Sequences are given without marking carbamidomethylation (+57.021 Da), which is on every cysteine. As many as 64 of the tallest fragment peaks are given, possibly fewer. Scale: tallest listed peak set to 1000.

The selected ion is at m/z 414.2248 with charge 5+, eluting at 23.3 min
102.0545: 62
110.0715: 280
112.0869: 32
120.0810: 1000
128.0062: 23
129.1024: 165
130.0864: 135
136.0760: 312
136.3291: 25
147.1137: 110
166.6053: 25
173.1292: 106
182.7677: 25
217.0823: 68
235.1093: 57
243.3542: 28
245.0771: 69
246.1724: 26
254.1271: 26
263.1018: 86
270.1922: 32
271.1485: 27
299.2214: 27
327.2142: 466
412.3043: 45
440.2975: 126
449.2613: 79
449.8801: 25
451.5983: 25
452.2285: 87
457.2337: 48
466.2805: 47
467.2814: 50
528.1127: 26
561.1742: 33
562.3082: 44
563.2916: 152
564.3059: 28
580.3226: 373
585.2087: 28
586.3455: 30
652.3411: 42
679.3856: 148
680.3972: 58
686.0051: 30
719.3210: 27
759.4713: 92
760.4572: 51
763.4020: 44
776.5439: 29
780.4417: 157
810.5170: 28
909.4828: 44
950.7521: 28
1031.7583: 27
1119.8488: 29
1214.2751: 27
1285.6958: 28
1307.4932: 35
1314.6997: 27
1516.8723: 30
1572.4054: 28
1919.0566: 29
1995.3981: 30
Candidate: RIGLYRHFDETVNRYK
Certainty: 99%
Chemical formula: C93H143N29O25
Mass error: +3.2 ppm
Share of listed intensity explained: 77%
Bonds covered: 10 of 15
Protein match: Dolichyl-diphosphooligosaccharide--protein glycosyltransferase subunit 1 (RPN1, P04843)
Organism: Homo sapiens
Precursor neutral mass: 2066.088 Da
What each peak is: F immonium 120.0810; b3 327.2142; y4 580.3226; Y immonium 136.0760; H immonium 110.0715; y1-18 129.1024; y6 780.4417; y4-17 563.2916; y5 679.3856; y1-17 130.0864; b4 440.2975; y1 147.1137; b6 759.4713; int. FD 263.1018; int. DE 245.0771; int. DE-28 217.0823; E immonium 102.0545; int. FD-28 235.1093; int. YRH 457.2337; y3 466.2805; a4 412.3043; y4-18 562.3082; y6-17 763.4020; y7 909.4828; b2 270.1922; R-17 immonium 112.0869; b5-17 586.3455; a3 299.2214

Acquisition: The origin of the sample is Homo sapiens. Peptides were generated by digestion with trypsin. MS2 fragmentation method: HCD.